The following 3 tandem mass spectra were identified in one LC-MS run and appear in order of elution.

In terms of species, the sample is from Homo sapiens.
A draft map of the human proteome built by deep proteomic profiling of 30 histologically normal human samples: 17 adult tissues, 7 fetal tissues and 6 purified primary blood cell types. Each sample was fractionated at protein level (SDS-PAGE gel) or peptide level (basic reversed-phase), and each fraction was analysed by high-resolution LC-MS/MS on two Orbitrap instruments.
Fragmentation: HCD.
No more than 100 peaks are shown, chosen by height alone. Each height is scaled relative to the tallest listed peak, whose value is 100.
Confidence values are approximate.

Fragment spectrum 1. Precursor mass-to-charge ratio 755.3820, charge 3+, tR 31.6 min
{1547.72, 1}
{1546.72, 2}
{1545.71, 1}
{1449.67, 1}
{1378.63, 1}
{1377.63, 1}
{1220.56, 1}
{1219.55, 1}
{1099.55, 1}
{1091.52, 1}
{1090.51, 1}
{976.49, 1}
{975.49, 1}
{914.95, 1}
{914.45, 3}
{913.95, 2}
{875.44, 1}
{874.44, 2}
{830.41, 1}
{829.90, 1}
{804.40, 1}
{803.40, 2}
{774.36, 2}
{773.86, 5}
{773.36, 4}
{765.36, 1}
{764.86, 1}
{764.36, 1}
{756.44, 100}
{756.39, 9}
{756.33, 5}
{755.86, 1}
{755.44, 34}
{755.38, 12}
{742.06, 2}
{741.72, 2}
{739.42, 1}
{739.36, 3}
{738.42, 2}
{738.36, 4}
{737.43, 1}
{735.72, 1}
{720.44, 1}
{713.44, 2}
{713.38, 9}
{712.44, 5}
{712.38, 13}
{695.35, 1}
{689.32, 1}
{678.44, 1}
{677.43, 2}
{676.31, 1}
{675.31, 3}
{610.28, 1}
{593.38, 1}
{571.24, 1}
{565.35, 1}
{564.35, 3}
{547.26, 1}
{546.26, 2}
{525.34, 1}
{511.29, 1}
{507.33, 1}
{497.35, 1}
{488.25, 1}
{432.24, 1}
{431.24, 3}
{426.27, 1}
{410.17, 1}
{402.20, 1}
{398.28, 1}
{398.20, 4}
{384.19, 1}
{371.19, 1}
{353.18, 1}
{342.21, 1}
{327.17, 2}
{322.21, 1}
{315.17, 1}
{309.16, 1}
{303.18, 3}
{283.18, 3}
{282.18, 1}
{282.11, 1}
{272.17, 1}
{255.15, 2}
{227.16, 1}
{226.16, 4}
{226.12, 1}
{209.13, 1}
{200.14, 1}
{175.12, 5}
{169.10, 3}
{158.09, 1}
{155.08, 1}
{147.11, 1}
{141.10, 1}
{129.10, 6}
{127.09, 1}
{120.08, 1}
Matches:
1. [Acetyl]-LGPKPALPAGTEDTAKEDAANR (0.90)
Protein's organism: Homo sapiens
Order not fixed by the main ion series: L1-K4, P5-A6, P8-A9, G10-T11, A19-N21
Labelled peaks:
y(1)-NH3+	158.09
y(1)+	175.12
PAG internal	226.12
a(3)+	282.18
GPK internal	283.18
PAGT internal	327.17
y(7)++	402.20
y(4)+	431.24
y(4)+ isotope	432.24
y(9)++	488.25
PKPAL internal	507.33
y(5)+	546.26
y(5)+ isotope	547.26
PAGTED internal	571.24
y(11)++	610.28
y(6)+	675.31
y(6)+ isotope	676.31
y(13)++	689.32
y(15)-H2O++	764.36
y(15)-H2O++ isotope	764.86
y(15)-H2O++ 2nd isotope	765.36
y(15)++	773.36
y(15)++ isotope	773.86
y(15)++ 2nd isotope	774.36
y(7)+	803.40
y(7)+ isotope	804.40
y(16)++	829.90
y(16)++ isotope	830.41
y(8)+	874.44
y(8)+ isotope	875.44
y(18)++	913.95
y(18)++ isotope	914.45
y(18)++ 2nd isotope	914.95
y(9)+	975.49
y(9)+ isotope	976.49
y(10)+	1090.51
y(10)+ isotope	1091.52
y(11)+	1219.55
y(11)+ isotope	1220.56
y(13)+	1377.63
y(13)+ isotope	1378.63
y(15)+	1545.71
y(15)+ isotope	1546.72
y(15)+ 2nd isotope	1547.72

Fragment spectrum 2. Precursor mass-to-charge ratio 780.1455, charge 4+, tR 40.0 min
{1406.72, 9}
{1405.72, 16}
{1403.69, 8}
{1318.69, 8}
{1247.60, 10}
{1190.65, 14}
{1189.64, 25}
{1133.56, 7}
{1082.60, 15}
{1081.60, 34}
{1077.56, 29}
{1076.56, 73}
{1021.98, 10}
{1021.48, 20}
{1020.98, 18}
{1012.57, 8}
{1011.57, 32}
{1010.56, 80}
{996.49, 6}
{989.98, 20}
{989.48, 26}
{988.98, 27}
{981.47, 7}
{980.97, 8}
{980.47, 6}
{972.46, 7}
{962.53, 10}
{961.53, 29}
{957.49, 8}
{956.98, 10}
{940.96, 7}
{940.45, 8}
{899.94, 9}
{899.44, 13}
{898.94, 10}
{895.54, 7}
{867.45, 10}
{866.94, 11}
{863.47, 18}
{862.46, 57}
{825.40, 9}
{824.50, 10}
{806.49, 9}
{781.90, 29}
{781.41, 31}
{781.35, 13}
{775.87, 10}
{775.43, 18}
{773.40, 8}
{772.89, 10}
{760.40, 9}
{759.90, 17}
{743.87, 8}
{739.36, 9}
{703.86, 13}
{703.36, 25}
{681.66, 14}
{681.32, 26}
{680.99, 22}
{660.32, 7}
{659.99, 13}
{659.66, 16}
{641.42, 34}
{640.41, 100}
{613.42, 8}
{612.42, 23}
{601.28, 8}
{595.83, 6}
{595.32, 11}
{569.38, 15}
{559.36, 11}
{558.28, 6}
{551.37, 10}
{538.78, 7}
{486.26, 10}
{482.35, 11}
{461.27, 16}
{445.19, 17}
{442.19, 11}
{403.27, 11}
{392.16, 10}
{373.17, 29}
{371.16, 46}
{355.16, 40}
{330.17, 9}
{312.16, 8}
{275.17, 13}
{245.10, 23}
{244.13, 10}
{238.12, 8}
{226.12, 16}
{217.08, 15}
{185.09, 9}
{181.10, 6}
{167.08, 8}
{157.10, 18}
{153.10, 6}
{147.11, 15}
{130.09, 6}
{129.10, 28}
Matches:
1. AGELQEDSGLC[Carbamidomethyl]VLARLSEIDVSSEGVKGAK (0.90)
Protein's organism: Homo sapiens
Order not fixed by the main ion series: A1-R15, S23-E24, G25-V26, G28-A29
Labelled peaks:
y(1)-H2O+	129.10
y(1)-NH3+	130.09
y(1)+	147.11
y(3)+	275.17
LSE-H2O internal	312.16
LSE internal	330.17
DSGL internal	373.17
y(4)+	403.27
SEID internal	445.19
y(11)++	538.78
y(6)+	559.36
y(12)++	595.32
y(12)++ isotope	595.83
y(14)++	703.36
y(14)++ isotope	703.86
y(15)++	759.90
y(15)++ isotope	760.40
y(8)+	775.43
y(9)+	862.46
y(9)+ isotope	863.47
y(10)+	961.53
y(10)+ isotope	962.53
y(11)+	1076.56
y(11)+ isotope	1077.56
y(12)+	1189.64
y(12)+ isotope	1190.65
y(13)+	1318.69
y(14)+	1405.72
y(14)+ isotope	1406.72

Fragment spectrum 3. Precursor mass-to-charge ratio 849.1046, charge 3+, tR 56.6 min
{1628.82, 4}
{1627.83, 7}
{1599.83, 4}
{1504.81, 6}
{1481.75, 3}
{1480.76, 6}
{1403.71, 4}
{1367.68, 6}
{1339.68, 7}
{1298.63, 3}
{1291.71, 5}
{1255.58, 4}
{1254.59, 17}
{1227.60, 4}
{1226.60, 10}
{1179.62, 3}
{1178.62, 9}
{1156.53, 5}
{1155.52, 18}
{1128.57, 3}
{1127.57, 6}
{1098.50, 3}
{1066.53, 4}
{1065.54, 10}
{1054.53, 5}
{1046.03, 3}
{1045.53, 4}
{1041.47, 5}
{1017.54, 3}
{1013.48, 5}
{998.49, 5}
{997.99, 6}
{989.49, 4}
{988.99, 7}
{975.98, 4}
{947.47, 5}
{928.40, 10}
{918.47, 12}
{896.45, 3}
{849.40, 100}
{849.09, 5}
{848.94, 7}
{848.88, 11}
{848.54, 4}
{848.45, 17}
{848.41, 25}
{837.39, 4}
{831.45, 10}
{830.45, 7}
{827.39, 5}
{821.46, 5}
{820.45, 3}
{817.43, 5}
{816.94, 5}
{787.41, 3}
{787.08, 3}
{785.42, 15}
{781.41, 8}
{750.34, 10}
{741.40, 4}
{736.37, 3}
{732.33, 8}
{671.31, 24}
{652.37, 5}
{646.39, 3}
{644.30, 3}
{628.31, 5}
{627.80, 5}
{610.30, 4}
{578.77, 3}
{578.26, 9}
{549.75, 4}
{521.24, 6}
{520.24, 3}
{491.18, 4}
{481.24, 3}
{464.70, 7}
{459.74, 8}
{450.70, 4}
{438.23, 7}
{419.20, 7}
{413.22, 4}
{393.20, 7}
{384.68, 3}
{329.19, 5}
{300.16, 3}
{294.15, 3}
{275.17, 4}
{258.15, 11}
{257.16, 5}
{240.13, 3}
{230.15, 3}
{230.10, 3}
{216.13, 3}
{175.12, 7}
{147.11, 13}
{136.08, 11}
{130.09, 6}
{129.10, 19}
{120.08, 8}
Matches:
1. ADDRVNPC[Carbamidomethyl]IGGVILFHETLYQK (0.99)
Protein's organism: Homo sapiens
Order not fixed by the main ion series: A1-D2, D3-N6
Labelled peaks:
Imm-F	120.08
y(1)-H2O+	129.10
y(1)-NH3+	130.09
Imm-Y	136.08
y(1)+	147.11
y(2)-H2O+	257.16
y(2)-NH3+	258.15
y(2)+	275.17
b(7)++	384.68
y(3)+	438.23
y(7)++	459.74
b(8)++	464.70
HETL internal	481.24
b(9)++	521.24
b(10)++	549.75
b(11)++	578.26
b(11)++ isotope	578.77
b(12)++	627.80
y(5)+	652.37
b(6)+	671.31
y(6)+	781.41
y(20)+++	787.08
y(20)+++ isotope	787.41
parent+++	849.09
y(7)+	918.47
b(8)+	928.40
b(17)++	947.47
b(18)-H2O++	988.99
b(18)-H2O++ isotope	989.49
b(18)++	997.99
b(18)++ isotope	998.49
a(9)+	1013.48
b(9)+	1041.47
b(19)-H2O++	1045.53
b(19)-H2O++ isotope	1046.03
b(19)++	1054.53
y(8)+	1065.54
y(8)+ isotope	1066.53
b(10)+	1098.50
b(11)+	1155.52
b(11)+ isotope	1156.53
y(9)+	1178.62
y(9)+ isotope	1179.62
a(12)+	1226.60
a(12)+ isotope	1227.60
b(12)+	1254.59
b(12)+ isotope	1255.58
y(10)+	1291.71
a(13)+	1339.68
b(13)+	1367.68
b(14)+	1480.76
b(14)+ isotope	1481.75
y(13)+	1504.81
a(15)+	1599.83
b(15)+	1627.83